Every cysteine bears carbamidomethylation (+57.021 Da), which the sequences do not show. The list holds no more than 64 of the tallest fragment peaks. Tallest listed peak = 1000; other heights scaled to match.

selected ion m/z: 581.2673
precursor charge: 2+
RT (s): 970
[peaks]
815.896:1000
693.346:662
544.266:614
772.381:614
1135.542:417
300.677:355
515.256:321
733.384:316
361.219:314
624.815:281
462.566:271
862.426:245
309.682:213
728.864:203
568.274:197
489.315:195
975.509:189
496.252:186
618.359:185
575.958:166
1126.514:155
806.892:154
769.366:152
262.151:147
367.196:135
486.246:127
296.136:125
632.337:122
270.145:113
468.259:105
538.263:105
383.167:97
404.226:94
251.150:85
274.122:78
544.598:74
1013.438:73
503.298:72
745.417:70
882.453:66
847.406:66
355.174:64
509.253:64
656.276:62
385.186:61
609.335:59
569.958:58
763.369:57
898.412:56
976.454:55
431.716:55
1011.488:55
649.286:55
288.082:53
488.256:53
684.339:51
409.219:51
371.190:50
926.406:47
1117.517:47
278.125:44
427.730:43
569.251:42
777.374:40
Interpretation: DGDELEVGATR (fairly high)
Elemental formula: C46H76N14O21
Calculated monoisotopic mass: 1160.5309 Da
Explained intensity: 5%
Cleavages seen: 5 of 10
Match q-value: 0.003
Taxon: Myxococcus xanthus
Neutral mass: 1160.520 Da
Order not fixed by the main ion series: D1-D3, G8-R11
Fragment ions: y9-H2O++ = 486.25, y6 = 632.34, y4 = 404.23, y5 = 503.30, y7 = 745.42, b3 = 288.08
Probably mixed in: LSSAHLCLEDEKVSR, charge 3, m/z 581.96; its peaks: y2 = 262.15, y3 = 361.22, y4 = 489.32, b5 = 496.25, b6 = 609.34, y5 = 618.36, y6 = 733.38, b7 = 769.37, y7 = 862.43, b8 = 882.45, y8 = 975.51, b9 = 1011.49, b10 = 1126.51, y9 = 1135.54

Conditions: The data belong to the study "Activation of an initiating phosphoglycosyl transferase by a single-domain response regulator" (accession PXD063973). Source organism: Myxococcus xanthus DK 1622. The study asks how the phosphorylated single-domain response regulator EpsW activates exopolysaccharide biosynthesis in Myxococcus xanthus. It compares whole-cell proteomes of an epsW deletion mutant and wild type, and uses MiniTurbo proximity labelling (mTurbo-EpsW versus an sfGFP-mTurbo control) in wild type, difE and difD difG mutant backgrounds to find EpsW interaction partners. The sample: strain: DK1622 background; material: cells. The peptides come from proteins digested with trypsin. Precursors were fragmented using HCD; instrument: Orbitrap Exploris 480.